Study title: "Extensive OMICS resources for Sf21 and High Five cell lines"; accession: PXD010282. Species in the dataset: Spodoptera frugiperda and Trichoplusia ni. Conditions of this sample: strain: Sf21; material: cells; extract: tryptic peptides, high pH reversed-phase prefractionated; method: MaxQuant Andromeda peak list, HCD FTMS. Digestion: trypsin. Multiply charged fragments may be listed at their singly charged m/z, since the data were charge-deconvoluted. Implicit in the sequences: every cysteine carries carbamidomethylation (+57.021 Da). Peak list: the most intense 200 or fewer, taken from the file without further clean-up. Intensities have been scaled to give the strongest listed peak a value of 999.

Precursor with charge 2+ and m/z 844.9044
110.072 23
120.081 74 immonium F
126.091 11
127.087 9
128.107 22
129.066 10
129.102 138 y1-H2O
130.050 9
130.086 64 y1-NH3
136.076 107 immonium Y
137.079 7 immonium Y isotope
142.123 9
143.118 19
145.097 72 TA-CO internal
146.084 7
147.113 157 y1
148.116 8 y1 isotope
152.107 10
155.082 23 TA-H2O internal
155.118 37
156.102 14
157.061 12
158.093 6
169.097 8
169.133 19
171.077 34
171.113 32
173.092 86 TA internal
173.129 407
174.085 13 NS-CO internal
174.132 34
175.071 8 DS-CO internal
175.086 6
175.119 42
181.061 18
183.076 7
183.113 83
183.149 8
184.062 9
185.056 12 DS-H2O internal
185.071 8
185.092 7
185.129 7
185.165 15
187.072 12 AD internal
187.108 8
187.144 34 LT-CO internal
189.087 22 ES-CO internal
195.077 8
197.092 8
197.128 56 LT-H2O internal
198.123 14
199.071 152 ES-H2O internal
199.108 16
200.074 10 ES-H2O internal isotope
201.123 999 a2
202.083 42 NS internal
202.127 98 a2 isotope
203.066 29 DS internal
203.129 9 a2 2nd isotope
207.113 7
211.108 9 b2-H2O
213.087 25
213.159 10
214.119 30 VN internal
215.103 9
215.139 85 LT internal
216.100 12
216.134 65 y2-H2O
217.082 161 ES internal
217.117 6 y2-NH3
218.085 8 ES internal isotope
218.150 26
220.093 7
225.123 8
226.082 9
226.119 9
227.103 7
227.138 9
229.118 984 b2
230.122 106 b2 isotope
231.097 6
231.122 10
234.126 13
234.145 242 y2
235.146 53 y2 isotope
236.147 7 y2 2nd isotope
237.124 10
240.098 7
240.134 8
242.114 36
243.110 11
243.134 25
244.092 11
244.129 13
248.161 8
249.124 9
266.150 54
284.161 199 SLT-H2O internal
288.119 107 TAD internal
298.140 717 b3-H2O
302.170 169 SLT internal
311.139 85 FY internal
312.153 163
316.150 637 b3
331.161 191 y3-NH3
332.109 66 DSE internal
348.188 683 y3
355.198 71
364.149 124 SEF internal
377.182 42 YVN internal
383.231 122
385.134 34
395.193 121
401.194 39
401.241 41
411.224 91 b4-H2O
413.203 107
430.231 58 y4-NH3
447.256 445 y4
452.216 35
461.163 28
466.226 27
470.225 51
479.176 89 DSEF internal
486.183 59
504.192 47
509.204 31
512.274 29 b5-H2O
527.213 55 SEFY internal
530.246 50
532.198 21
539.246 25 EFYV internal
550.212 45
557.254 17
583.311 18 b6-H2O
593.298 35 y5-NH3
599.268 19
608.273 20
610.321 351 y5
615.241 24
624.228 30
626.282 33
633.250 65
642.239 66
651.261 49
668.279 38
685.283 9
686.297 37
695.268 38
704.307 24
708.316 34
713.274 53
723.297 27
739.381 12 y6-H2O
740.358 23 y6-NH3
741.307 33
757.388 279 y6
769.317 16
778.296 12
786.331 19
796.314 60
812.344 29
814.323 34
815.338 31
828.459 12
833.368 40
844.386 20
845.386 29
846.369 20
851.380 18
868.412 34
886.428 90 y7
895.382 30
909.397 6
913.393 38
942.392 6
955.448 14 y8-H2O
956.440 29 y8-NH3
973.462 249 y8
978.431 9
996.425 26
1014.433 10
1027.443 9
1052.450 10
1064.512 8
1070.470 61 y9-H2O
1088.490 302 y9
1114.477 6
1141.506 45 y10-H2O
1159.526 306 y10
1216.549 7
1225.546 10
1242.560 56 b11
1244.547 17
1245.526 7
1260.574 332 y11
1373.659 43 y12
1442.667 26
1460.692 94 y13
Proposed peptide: VESLTADSEFYVNSK
Chance of being right: 99%
Matched intensity: 73%
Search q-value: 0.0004
Residues the ladder does not order: V1-E2